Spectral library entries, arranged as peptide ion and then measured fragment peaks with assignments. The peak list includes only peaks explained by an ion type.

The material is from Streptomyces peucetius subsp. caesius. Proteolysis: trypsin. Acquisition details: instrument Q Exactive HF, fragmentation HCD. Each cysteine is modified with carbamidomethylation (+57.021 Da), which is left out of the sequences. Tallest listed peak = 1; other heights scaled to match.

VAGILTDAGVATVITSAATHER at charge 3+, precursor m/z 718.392
171.113 ... 0.692 b2
173.129 ... 0.128 internal TV-CO
175.119 ... 0.178 y1
183.113 ... 0.219 internal TV-H2O
185.165 ... 0.109 internal VI-CO
187.144 ... 0.119 internal LT-CO
201.124 ... 0.187 internal TV
213.158 ... 0.084 internal VI
215.139 ... 0.182 internal LT
228.134 ... 1.000 b3
242.150 ... 0.255 internal AGI
244.093 ... 0.130 internal DAG
284.196 ... 0.096 internal GIL
288.120 ... 0.084 internal TDA
313.223 ... 0.557 a4
341.218 ... 0.216 b4
345.140 ... 0.163 internal TDAG
355.234 ... 0.144 internal AGIL
441.219 ... 0.080 y3
542.268 ... 0.154 y4
613.306 ... 0.212 y5
628.838 ... 0.083 y12++
684.341 ... 0.188 y6
771.374 ... 0.625 y7
855.405 ... 0.083 y8-NH3
872.423 ... 0.932 y8
985.506 ... 0.989 y9
1084.576 ... 0.380 y10
1185.618 ... 0.415 y11
1256.662 ... 0.804 y12
1412.744 ... 0.164 y14
How sure: very strong, 99%

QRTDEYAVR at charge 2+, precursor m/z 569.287
84.045 ... 0.087 E-H2O immonium
101.072 ... 0.076 a1
112.087 ... 0.090 R-NH3 immonium
136.075 ... 0.080 Y immonium
158.093 ... 0.254 y1-NH3
175.120 ... 1.000 y1
257.161 ... 0.105 y2-NH3
268.140 ... 0.120 b2-NH3
285.164 ... 0.101 b2
345.225 ... 0.160 y3
501.243 ... 0.306 b4
508.288 ... 0.238 y4
560.279 ... 0.656 p-H2O++
560.776 ... 0.710 p-NH3++
630.284 ... 0.169 b5
637.329 ... 0.246 y5
752.362 ... 0.129 y6
836.389 ... 0.101 y7-NH3
853.406 ... 0.286 y7
864.388 ... 0.297 b7
935.465 ... 0.084 a8
963.453 ... 0.085 b8
How sure: very strong, 99%

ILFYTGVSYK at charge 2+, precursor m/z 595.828
84.081 ... 0.098 K-NH3 immonium
86.097 ... 1.000 L/I immonium
120.081 ... 0.289 F immonium
129.103 ... 0.134 y1-H2O
136.076 ... 0.192 Y immonium
147.113 ... 0.120 y1
199.181 ... 0.629 a2
227.176 ... 0.272 b2
310.177 ... 0.057 y2
379.197 ... 0.075 y3-H2O
397.209 ... 0.143 y3
553.296 ... 0.068 y5
654.340 ... 0.165 y6
817.409 ... 0.205 y7
964.470 ... 0.307 y8
How sure: very strong, 99%

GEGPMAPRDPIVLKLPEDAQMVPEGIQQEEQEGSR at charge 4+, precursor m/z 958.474
284.124 ... 0.219 internal EGP
319.172 ... 0.158 y3
342.129 ... 0.100 internal PED
397.209 ... 0.076 internal PEGI
448.215 ... 0.084 y4
541.223 ... 0.120 internal PEDAQ
576.273 ... 0.138 y5
610.807 ... 0.082 b12++
705.314 ... 0.127 y6
743.844 ... 0.383 y13++
834.348 ... 0.239 y7
911.410 ... 0.126 b9
945.383 ... 0.096 y8-NH3
962.415 ... 0.211 y8
1012.506 ... 0.082 y27+++
1058.049 ... 0.252 b20++
1072.459 ... 0.088 y9-H2O
1073.466 ... 0.132 y9-NH3
1090.470 ... 0.198 y9
1121.538 ... 0.121 b11
1123.561 ... 0.148 b21++
1173.084 ... 0.101 b22++
1203.539 ... 0.094 y10
1220.597 ... 0.166 b12
1260.593 ... 0.128 y11
1333.696 ... 0.226 b13
1389.609 ... 0.066 y12
1486.677 ... 1.000 y13
1574.889 ... 0.078 b15
How sure: very strong, 99%

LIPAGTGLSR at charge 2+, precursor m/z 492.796
70.066 ... 0.844 P immonium
86.097 ... 1.000 L/I immonium
141.102 ... 0.452 internal PA-CO
169.097 ... 0.373 internal PA
175.119 ... 0.148 y1
199.181 ... 0.609 a2
201.123 ... 0.355 internal LS
226.118 ... 0.070 internal PAG
227.175 ... 0.093 b2
370.705 ... 0.134 y8-H2O++
375.236 ... 0.046 y3
379.711 ... 0.863 y8++
432.257 ... 0.125 y4
533.302 ... 0.049 y5
590.326 ... 0.713 y6
661.362 ... 0.560 y7
758.416 ... 0.531 y8
How sure: very strong, 99%

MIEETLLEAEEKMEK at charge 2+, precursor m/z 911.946
129.102 ... 0.186 y1-H2O
130.087 ... 0.066 y1-NH3
147.113 ... 0.094 y1
215.139 ... 0.098 internal TL
217.137 ... 1.000 a2
241.083 ... 0.082 internal EE-H2O
243.134 ... 0.128 internal IE
245.132 ... 0.369 b2
258.144 ... 0.104 y2-H2O
259.092 ... 0.136 internal EE
276.155 ... 0.065 y2
330.130 ... 0.054 internal EAE
342.130 ... 0.168 internal EET-H2O
346.178 ... 0.046 a3
360.140 ... 0.130 internal EET
372.177 ... 0.073 internal IEE
374.174 ... 0.195 b3
407.196 ... 0.113 y3
473.228 ... 0.051 internal IEET
503.215 ... 0.071 b4
535.291 ... 0.160 y4
604.267 ... 0.093 b5
664.332 ... 0.135 y5
699.333 ... 0.095 b6-H2O
717.345 ... 0.049 b6
789.882 ... 0.043 y13++
793.381 ... 0.106 y6
864.414 ... 0.262 y7
975.451 ... 0.089 y8-H2O
993.457 ... 0.341 y8
1106.540 ... 0.384 y9
1219.625 ... 0.223 y10
1320.673 ... 0.175 y11
1578.758 ... 0.137 y13
How sure: very strong, 99%